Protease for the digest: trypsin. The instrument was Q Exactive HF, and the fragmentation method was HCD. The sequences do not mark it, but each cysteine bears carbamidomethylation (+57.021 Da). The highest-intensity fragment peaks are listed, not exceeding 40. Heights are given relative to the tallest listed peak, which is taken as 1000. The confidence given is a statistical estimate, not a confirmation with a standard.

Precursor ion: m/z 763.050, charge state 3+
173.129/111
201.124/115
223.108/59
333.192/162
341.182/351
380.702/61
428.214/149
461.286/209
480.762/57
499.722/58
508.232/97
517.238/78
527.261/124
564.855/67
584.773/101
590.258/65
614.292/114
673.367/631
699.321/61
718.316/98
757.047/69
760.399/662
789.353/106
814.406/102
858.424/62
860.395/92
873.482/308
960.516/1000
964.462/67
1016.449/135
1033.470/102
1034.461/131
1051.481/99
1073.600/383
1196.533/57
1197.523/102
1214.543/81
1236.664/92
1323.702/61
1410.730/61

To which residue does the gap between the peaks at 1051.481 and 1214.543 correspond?
The two peaks differ by 163.062; this matches tyrosine (Y), residue mass 163.063.

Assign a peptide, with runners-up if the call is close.
QSNNKYAASSYLSLSPDKWK
P(correct): 0.99

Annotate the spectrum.
173.129 -> int. LS-CO; 201.124 -> int. LS; 333.192 -> y2+; 341.182 -> int. PDK; 380.702 -> y6++; 428.214 -> int. SPDK; 461.286 -> y3+; 480.762 -> y8++; 517.238 -> b10-H2O++; 527.261 -> int. PDKW; 673.367 -> y5+; 699.321 -> b13-NH3++; 718.316 -> b6-NH3+; 757.047 -> p-H2O+++; 760.399 -> y6+; 789.353 -> b7-NH3+; 860.395 -> b8-NH3+; 873.482 -> y7+; 960.516 -> y8+; 1033.470 -> b10-H2O+; 1034.461 -> b10-NH3+; 1051.481 -> b10+; 1073.600 -> y9+; 1196.533 -> b11-H2O+; 1197.523 -> b11-NH3+; 1214.543 -> b11+; 1236.664 -> y10+; 1323.702 -> y11+; 1410.730 -> y12+

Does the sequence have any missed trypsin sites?
Missed after K5 and K18; count 2.

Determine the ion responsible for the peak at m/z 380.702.
The peak at m/z 380.702 is assigned to y6++, which represents the last 6 residues (SPDKWK), charge 2+.